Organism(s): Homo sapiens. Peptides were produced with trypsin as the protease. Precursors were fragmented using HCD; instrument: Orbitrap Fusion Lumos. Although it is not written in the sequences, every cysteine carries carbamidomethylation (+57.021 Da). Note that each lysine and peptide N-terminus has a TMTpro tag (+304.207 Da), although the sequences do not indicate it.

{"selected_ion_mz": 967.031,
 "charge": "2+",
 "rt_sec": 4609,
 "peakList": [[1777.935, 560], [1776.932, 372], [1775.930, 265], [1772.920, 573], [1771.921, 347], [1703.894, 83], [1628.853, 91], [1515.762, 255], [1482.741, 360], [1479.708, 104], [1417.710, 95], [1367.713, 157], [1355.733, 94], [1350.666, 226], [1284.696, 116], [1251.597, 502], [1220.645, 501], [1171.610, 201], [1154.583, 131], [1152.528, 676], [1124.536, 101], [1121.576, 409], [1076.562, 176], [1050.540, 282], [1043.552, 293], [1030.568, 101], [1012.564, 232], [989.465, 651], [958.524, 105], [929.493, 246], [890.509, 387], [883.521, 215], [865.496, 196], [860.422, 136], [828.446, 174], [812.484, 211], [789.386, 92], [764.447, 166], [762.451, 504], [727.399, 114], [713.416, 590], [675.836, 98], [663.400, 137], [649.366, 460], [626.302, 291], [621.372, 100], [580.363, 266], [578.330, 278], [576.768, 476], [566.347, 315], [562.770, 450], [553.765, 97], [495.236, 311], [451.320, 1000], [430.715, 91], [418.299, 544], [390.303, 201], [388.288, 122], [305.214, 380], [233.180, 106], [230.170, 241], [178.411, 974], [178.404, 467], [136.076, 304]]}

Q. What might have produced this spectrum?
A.
* LCALQCAVFDK (firm, 99%)

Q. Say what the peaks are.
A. tag ion at 305.214, a1 at 390.303, b1 at 418.299, y1 at 451.320, y2 at 566.347, b2 at 578.330, a3 at 621.372, b3 at 649.366, y3 at 713.416, b4 at 762.451, y4 at 812.484, y5 at 883.521, b5 at 890.509, prec-17^2+ at 958.524, y6 at 1043.552, b6 at 1050.540, b7 at 1121.576, y7-17 at 1154.583, y7 at 1171.610, b8 at 1220.645, y8 at 1284.696, y9 at 1355.733, b9 at 1367.713, b10 at 1482.741, y10 at 1515.762

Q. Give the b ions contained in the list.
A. b1, b2, b3, b4, b5, b6, b7, b8, b9 and b10.

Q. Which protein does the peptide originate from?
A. Activating transcription factor 7-interacting protein 1 (ATF7IP, Q6VMQ6), residues 607 to 617.

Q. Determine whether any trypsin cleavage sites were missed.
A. Zero.